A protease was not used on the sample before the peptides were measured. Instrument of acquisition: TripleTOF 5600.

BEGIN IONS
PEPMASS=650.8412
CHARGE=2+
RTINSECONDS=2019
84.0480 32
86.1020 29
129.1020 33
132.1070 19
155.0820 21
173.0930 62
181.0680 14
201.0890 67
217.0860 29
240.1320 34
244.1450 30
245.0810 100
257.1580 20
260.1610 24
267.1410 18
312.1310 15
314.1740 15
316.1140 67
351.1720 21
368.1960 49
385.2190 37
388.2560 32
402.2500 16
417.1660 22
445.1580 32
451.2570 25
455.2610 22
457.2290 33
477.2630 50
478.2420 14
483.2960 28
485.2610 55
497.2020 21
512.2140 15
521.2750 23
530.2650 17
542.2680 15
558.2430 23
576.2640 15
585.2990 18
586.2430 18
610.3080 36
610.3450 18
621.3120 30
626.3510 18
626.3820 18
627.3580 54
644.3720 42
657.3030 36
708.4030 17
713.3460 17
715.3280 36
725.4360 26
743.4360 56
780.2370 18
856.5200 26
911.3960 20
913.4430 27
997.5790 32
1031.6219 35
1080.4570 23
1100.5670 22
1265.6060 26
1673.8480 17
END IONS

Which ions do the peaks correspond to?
{"a2": 173.0930, "b2": 201.0890, "y2": 260.1610, "y5-NH3^2": 314.1740, "b3": 316.1140, "int. QQK": 385.2190, "y3": 388.2560, "b4": 445.1580, "int. DELV": 457.2290, "b5": 558.2430, "b10^2": 585.2990, "y5-NH3": 627.3580, "y5": 644.3720, "b6": 657.3030, "y6": 743.4360, "y7": 856.5200, "b8": 913.4430}

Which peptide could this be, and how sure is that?
AEDELVQQKQL
Certainty: 99%
Close rivals: n/a

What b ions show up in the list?
b2, b3, b4, b5, b6, b8 and b10.

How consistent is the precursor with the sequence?
Using the theoretical m/z of 650.8408, one obtains an error of +0.6 ppm.